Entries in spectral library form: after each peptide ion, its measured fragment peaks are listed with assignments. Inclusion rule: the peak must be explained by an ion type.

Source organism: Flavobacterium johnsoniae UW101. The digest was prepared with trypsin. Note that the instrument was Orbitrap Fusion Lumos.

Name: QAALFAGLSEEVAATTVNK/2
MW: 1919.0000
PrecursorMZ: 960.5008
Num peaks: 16
200.102 94 b2
253.129 49 b3-18
254.113 45 b3-17
256.164 35 internal AAL
261.155 73 y2
271.139 100 b3
297.155 28 internal TVN-18
315.165 25 internal TVN
366.211 23 b4-18
461.269 35 y4
562.315 31 y5
633.355 43 y6
704.392 38 y7
1148.572 31 y11
1149.578 34 y11 13C
1389.703 50 y14
Conf.: 99%